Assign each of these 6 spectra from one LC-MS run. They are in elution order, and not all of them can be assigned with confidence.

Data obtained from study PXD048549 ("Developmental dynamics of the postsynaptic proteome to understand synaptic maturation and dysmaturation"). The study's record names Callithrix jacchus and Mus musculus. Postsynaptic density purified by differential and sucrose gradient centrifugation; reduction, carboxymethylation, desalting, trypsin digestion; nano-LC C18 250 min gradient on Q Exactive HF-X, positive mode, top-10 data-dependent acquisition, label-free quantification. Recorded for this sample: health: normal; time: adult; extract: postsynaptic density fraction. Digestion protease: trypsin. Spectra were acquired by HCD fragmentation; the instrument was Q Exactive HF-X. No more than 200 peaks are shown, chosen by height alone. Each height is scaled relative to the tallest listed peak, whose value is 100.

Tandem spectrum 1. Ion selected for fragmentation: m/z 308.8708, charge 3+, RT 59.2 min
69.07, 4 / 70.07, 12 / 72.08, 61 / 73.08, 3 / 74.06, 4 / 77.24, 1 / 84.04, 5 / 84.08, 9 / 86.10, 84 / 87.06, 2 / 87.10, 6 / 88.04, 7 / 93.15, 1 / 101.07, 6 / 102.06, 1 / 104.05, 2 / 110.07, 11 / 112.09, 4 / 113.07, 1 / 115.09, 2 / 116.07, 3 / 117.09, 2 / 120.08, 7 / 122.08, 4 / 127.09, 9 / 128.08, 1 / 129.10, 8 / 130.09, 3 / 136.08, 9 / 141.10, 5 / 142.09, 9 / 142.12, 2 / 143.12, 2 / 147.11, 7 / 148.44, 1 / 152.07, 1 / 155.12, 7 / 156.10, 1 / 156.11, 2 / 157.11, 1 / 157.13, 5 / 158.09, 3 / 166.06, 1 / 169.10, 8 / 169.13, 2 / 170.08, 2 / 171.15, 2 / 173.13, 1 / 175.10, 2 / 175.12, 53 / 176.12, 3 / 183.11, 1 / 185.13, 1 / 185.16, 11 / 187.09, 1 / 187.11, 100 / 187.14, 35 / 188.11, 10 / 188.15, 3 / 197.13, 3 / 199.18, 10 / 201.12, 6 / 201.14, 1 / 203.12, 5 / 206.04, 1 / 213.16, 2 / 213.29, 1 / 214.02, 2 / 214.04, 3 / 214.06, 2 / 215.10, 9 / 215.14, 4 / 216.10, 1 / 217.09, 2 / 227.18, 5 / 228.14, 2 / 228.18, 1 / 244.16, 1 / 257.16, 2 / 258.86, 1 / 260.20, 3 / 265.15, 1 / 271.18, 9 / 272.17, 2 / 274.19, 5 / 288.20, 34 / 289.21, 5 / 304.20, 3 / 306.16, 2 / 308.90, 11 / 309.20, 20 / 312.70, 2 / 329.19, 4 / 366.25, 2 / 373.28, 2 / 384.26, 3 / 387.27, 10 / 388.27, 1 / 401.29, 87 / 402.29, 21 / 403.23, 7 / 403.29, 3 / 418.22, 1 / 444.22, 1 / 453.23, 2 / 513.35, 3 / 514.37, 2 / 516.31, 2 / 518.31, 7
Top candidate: no confident match

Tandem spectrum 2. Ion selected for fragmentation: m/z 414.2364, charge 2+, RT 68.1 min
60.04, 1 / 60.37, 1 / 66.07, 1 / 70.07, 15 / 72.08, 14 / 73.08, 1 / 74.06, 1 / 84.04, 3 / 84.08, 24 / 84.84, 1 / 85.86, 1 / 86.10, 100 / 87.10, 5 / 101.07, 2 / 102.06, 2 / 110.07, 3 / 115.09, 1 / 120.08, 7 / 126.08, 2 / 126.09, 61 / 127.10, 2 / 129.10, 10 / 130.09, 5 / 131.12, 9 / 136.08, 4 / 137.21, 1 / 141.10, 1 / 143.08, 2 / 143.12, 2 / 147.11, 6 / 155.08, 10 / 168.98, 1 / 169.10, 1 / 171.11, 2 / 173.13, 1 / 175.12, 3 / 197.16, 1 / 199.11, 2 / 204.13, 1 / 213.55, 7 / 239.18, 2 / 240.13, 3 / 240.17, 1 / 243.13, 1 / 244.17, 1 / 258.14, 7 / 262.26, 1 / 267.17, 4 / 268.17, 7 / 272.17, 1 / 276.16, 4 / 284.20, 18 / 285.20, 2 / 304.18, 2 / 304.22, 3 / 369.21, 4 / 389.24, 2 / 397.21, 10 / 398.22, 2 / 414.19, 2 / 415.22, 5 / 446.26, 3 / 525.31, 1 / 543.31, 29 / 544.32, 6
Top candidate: none found

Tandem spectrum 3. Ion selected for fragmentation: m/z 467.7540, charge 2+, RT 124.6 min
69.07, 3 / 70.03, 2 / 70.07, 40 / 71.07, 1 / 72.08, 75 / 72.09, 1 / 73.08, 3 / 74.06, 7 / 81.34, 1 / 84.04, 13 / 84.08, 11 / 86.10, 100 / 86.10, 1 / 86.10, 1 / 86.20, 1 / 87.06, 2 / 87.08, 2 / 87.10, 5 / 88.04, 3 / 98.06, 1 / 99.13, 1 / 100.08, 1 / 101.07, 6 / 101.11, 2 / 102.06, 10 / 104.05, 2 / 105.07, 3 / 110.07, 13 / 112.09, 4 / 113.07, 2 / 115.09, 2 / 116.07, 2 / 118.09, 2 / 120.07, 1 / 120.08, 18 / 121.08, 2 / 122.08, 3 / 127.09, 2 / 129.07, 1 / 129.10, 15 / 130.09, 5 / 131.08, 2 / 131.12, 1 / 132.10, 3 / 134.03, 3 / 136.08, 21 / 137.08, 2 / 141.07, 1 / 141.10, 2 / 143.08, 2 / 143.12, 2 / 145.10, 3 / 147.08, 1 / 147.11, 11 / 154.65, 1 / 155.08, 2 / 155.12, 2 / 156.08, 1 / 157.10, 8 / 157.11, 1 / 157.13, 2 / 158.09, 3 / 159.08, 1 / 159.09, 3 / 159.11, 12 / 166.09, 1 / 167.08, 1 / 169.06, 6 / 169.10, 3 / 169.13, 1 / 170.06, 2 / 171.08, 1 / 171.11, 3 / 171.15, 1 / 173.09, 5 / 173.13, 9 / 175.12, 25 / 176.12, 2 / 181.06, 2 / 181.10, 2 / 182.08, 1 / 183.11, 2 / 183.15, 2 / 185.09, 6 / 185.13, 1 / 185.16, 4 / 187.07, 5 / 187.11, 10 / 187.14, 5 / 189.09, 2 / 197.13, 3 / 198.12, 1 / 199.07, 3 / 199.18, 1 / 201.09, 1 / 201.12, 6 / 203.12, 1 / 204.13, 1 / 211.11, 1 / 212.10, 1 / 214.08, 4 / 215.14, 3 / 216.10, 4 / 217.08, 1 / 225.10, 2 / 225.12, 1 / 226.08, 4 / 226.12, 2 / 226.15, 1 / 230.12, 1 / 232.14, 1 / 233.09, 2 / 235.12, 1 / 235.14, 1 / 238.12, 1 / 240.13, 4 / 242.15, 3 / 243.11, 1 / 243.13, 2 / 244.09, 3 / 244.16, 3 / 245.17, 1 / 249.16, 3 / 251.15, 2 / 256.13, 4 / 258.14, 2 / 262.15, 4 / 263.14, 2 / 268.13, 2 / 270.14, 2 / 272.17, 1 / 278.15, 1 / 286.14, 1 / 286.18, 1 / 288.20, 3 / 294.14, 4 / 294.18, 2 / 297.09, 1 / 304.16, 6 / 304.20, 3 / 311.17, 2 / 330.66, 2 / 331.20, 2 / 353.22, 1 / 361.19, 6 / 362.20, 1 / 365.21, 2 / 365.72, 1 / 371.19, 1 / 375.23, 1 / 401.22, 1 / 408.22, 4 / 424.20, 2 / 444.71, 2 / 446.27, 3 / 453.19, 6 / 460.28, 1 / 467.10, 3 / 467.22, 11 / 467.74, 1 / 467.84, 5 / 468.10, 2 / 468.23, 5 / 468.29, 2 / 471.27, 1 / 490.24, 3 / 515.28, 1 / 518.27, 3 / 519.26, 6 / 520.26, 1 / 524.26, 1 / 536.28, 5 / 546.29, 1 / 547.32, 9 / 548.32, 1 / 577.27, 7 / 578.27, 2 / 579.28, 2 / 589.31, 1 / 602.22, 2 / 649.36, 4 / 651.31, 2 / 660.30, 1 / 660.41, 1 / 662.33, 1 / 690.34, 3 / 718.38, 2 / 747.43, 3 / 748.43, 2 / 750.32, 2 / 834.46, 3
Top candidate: EGVIQNFK (fairly high, 90%)
Calculated monoisotopic mass: 933.4920 Da | Matched intensity: 39% | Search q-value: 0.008
Fragment ions: 147.11 -> y1, 294.18 -> y2, 408.22 -> y3, 536.28 -> y4, 649.36 -> y5, 187.07 -> b2, 286.14 -> b3, 129.10 -> y1-H2O, 130.09 -> y1-NH3, 518.27 -> y4-H2O, 519.26 -> y4-NH3, 169.06 -> b2-H2O, 268.13 -> b3-H2O, 102.06 -> a1, 159.08 -> a2, 258.14 -> a3, 72.08 -> imm V, 84.04 -> imm E-H2O, 84.08 -> imm K-NH3, 86.10 -> imm L/I, 87.06 -> imm N, 101.07 -> imm Q, 101.11 -> imm K, 120.08 -> imm F, 73.08 -> imm V 13C, 121.08 -> imm F 13C, 520.26 -> y4-NH3 13C

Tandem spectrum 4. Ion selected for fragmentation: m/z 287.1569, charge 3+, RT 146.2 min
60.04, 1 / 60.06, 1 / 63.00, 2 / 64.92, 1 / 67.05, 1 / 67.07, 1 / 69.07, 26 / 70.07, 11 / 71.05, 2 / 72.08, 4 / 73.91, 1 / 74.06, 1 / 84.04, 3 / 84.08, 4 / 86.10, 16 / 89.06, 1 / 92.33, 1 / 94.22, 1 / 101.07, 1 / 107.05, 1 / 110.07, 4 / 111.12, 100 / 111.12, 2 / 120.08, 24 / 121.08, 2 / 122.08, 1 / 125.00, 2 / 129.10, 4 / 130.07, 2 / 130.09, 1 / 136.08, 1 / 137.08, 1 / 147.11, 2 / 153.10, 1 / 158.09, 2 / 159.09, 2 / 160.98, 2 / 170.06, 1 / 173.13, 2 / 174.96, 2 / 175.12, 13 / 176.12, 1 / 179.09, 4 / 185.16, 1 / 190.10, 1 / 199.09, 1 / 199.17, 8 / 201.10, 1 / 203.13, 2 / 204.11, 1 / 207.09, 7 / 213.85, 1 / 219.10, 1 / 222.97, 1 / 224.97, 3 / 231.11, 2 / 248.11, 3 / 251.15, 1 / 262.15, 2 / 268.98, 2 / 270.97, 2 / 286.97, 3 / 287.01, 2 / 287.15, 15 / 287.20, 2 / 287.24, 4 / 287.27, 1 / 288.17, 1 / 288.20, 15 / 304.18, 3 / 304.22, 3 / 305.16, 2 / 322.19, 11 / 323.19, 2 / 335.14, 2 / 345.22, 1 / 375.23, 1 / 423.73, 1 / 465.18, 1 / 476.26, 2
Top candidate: no reliable match

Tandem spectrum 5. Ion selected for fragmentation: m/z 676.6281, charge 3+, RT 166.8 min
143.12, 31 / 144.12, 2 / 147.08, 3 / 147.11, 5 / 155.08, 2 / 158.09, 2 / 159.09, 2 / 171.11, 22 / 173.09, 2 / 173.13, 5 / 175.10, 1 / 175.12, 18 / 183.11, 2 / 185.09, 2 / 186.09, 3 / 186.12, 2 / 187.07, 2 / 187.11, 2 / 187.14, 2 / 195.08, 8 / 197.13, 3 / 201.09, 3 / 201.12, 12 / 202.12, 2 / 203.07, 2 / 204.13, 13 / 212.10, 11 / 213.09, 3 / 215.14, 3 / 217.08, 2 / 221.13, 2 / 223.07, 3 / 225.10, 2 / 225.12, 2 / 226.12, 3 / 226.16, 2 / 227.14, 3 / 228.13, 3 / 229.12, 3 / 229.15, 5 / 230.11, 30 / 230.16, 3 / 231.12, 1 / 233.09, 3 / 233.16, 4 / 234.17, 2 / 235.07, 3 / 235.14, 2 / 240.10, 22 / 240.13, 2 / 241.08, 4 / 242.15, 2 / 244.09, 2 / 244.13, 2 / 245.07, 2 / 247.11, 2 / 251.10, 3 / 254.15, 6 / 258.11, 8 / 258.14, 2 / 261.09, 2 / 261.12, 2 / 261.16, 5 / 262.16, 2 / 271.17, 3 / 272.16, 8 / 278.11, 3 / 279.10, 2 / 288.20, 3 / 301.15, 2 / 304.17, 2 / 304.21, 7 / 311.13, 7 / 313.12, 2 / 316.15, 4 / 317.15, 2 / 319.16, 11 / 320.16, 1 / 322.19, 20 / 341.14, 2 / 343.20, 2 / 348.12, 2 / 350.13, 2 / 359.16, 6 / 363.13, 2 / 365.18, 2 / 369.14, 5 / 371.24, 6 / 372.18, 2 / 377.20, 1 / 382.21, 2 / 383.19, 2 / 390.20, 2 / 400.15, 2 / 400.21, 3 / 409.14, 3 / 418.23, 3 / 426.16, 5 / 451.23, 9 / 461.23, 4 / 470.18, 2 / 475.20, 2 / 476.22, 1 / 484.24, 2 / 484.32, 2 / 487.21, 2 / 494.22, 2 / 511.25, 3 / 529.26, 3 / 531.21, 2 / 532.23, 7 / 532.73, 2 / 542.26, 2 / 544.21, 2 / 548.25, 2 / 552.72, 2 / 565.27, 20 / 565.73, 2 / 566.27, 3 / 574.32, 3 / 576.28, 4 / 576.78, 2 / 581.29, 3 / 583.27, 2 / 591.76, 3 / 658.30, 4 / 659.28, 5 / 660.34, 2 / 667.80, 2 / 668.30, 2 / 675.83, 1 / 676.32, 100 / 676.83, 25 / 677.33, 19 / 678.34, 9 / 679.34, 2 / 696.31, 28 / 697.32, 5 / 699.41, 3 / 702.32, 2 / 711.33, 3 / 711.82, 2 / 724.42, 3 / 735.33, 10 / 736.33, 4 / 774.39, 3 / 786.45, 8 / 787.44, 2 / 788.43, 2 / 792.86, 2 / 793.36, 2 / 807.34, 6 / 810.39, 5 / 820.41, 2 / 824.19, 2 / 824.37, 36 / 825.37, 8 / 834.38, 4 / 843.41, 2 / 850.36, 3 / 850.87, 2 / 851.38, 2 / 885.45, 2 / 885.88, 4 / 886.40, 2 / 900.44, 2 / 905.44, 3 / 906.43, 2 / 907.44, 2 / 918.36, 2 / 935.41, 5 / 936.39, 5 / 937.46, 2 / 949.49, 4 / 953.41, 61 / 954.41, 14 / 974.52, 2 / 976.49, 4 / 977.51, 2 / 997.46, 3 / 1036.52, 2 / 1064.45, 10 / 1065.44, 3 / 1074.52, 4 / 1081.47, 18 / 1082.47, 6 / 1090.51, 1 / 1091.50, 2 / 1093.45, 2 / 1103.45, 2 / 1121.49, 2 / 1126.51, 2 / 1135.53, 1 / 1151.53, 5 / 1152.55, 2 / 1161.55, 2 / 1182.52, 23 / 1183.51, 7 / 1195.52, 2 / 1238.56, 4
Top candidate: EQADYC[+58.0055]VSHMKPYVDGK (fairly high, 90%)
Calculated monoisotopic mass: 2026.8765 Da | Matched intensity: 14% | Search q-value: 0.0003
Fragment ions: 147.11 -> y1, 204.13 -> y2, 319.16 -> y3, 418.23 -> y4, 581.29 -> y5, 1074.52 -> y9, 1161.55 -> y10, 711.33 -> y12++, 792.86 -> y13++, 850.36 -> y14++, 885.88 -> y15++, 258.11 -> b2, 186.12 -> y2-H2O, 187.11 -> y2-NH3, 400.21 -> y4-H2O, 660.34 -> y6-H2O, 788.43 -> y7-H2O, 529.26 -> y9-NH3++, 702.32 -> y12-H2O++, 240.10 -> b2-H2O, 241.08 -> b2-NH3, 311.13 -> b3-H2O, 426.16 -> b4-H2O, 230.11 -> a2, 301.15 -> a3, 231.12 -> a2 13C, 320.16 -> y3 13C, 793.36 -> y13++ 13C
Probable second peptide in the scan: GITQEQMNEFR/2 at m/z 676.82, with 171.11 -> b2, 175.12 -> y1, 272.16 -> b3, 322.19 -> y2, 451.23 -> y3, 565.27 -> y4, 696.31 -> y5, 824.37 -> y6, 953.41 -> y7, 1081.47 -> y8, 1182.52 -> y9

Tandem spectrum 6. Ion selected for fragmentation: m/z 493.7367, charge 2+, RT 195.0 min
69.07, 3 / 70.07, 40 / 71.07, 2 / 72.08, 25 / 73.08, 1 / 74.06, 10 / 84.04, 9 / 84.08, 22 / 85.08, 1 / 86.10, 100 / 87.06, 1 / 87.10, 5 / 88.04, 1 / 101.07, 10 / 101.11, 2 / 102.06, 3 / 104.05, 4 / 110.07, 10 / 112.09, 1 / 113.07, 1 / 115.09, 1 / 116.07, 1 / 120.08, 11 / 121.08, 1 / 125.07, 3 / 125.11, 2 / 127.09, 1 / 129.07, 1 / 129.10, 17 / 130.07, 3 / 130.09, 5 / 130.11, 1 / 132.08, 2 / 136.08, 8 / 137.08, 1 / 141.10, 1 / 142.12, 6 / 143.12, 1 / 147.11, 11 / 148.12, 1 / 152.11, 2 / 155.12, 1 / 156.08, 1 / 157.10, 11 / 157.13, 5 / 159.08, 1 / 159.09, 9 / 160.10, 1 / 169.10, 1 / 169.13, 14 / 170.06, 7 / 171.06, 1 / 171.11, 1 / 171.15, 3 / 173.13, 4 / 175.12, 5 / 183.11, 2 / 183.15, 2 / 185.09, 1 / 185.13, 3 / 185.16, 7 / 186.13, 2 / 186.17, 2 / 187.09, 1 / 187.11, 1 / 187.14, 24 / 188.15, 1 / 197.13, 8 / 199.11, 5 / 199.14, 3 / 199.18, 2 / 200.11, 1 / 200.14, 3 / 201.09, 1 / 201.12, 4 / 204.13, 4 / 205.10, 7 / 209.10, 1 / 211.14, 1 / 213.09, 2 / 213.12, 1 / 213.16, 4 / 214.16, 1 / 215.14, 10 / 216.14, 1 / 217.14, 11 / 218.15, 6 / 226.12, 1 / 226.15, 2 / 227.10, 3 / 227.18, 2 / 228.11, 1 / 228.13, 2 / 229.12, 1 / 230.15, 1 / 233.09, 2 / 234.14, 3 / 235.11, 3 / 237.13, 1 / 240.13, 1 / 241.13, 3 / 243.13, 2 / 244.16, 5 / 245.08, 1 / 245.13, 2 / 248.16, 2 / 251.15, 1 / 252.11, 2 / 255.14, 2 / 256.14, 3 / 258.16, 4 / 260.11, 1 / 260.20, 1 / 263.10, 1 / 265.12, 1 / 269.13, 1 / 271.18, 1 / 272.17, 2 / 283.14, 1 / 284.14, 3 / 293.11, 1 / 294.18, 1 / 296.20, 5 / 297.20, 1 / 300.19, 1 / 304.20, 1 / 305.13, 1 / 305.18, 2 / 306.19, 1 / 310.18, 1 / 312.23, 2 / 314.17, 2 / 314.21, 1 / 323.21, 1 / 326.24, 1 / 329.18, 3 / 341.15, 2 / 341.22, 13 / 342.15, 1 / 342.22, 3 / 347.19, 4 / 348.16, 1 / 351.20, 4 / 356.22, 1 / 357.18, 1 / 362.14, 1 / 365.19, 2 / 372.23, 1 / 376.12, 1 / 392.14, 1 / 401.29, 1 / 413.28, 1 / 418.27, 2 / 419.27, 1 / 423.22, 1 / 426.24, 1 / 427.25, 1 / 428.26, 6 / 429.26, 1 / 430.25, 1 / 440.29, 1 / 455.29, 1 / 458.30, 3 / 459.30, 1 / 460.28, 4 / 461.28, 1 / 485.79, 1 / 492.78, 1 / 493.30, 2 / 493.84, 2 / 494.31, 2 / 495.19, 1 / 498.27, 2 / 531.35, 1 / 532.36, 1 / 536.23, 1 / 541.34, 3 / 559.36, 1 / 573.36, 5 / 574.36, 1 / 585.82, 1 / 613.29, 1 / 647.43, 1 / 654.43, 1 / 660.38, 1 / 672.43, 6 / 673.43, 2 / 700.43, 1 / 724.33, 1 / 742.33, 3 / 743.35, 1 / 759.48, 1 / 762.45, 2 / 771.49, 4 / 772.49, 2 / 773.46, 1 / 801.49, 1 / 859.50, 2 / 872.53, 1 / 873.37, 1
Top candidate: IMEDFFGK (high, 99%)
Calculated monoisotopic mass: 985.4579 Da | Matched intensity: 32% | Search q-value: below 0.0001 | From protein: Versican core protein (VCAN, F7ECL4) | Position in protein: 632-639 | Organism: Callithrix jacchus
Fragment ions: 147.11 -> y1, 204.13 -> y2, 351.20 -> y3, 498.27 -> y4, 613.29 -> y5, 742.33 -> y6, 873.37 -> y7, 245.13 -> b2, 129.10 -> y1-H2O, 130.09 -> y1-NH3, 187.11 -> y2-NH3, 724.33 -> y6-H2O, 217.14 -> a2, 376.12 -> MED internal, 392.14 -> EDF internal, 84.04 -> imm E-H2O, 84.08 -> imm K-NH3, 86.10 -> imm L/I, 88.04 -> imm D, 101.11 -> imm K, 102.06 -> imm E, 104.05 -> imm M, 120.08 -> imm F, 85.08 -> imm K-NH3 13C, 87.10 -> imm L/I 13C, 121.08 -> imm F 13C, 130.11 -> y1-H2O 13C, 148.12 -> y1 13C